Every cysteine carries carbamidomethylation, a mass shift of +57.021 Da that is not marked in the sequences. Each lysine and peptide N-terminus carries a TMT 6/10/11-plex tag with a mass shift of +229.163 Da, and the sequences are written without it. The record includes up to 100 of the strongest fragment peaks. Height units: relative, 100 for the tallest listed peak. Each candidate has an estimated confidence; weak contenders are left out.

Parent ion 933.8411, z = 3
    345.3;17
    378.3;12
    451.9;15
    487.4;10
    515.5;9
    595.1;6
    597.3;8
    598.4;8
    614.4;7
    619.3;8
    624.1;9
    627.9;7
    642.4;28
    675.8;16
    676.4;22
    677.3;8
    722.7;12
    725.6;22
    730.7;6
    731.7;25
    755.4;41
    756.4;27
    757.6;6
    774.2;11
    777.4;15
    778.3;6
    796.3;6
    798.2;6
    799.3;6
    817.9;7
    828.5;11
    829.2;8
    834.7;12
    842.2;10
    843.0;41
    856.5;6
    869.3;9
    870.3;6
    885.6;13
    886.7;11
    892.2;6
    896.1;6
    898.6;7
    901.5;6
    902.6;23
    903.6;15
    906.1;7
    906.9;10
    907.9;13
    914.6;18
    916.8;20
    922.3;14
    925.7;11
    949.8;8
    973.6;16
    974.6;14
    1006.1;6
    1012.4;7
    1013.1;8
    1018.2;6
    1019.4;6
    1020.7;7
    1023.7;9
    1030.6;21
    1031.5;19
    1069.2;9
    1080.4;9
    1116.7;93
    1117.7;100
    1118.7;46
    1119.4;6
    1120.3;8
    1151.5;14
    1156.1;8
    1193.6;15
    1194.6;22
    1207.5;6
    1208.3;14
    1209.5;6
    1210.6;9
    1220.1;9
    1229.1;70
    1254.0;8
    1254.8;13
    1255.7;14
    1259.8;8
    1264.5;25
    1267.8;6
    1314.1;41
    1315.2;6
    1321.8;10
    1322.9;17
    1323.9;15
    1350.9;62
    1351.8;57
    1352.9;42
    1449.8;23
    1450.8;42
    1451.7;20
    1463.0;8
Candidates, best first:
* DPTVIFAGYQQPHPLENYILVR - very strong, 99%
PTMs: only the fixed ones
Formula: C128[13C]4H200N31[15N]O35
Monoisotopic mass: 2798.4958 Da
Explained intensity: 33%
Backbone bonds with an ion: 15 of 21
From protein: RNA polymerase II core subunit (PAPYR_1000, A0ABQ8UW79)
Residues: 53-74
Species: Paratrimastix pyriformis
Matched peaks: 777.4 = y6 | 1019.4 = y8 | 1116.7 = y9 | 1350.9 = y11 | 675.8 = y11^2 | 885.6 = y14^2 | 949.8 = y16^2 | 345.3 = b1 | 642.4 = b4 | 755.4 = b5 | 902.6 = b6 | 973.6 = b7 | 1030.6 = b8 | 1193.6 = b9 | 1321.8 = b10 | 1449.8 = b11 | 725.6 = b11^2 | 774.2 = b12^2 | 1069.2 = b17^2 | 1207.5 = b19^2 | 1254.8 = b20-18^2 | 614.4 = a4 | 778.3 = y6 isotope | 903.6 = b6 isotope | 1351.8 = y11 isotope

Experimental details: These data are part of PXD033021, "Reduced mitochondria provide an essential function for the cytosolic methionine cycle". This one is from Paratrimastix pyriformis. Sample conditions: material: cells; tmt channels: differential centrifugation subcellular fractions (LOPIT). Proteolytic enzyme: trypsin. MS2 spectra: CID, acquired on Orbitrap Fusion. Fragment tolerance: 0.5 m/z.